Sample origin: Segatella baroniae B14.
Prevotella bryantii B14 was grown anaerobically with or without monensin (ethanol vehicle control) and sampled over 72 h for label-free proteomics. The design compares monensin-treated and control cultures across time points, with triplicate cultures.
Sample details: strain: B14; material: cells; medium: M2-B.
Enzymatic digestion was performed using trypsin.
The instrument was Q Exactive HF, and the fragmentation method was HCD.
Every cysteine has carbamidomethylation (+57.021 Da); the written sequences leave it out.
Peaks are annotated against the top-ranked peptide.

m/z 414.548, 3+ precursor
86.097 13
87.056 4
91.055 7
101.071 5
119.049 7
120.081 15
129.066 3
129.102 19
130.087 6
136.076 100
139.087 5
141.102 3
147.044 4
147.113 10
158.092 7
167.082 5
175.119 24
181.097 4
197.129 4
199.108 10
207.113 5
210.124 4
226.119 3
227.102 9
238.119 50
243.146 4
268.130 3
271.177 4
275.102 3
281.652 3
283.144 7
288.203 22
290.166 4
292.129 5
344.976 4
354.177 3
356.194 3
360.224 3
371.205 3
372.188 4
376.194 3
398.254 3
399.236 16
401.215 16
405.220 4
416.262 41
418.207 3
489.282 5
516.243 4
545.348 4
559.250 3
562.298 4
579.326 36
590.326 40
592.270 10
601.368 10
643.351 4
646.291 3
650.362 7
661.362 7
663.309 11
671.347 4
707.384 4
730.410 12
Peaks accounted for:
m/z 136.076: imm Y
m/z 416.262: y3
m/z 579.326: y4
m/z 175.119: y1
m/z 288.203: y2
m/z 399.236: y3-NH3
m/z 86.097: imm L/I
m/z 663.309: b6
m/z 592.270: b5
m/z 158.092: y1-NH3
m/z 650.362: y5
m/z 101.071: imm Q
m/z 292.129: internal YQ
m/z 562.298: y4-NH3
m/z 707.384: y6
m/z 243.146: b2
m/z 290.166: y4²⁺
m/z 87.056: a1
m/z 271.177: y2-NH3
m/z 372.188: b3
m/z 398.254: y3-H2O
m/z 226.119: b2-NH3
m/z 268.130: b4²⁺
m/z 354.177: b3-H2O
m/z 129.066: internal GA
m/z 281.652: y4-NH3²⁺
Top hit: NKEYGAYQLR
Estimated confidence: near certain
Modified residues: none | Formula: C55H84N16O17 | Monoisotopic mass: 1240.6200 Da | Matched intensity: 52% | Cleavages seen: 8 of 9 | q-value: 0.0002 | Protein match: Putative TonB protein (PBR_1105, D8E015) | Protein positions: 20-29 | Taxon: Segatella baroniae | Residues the ladder does not order: N1-K2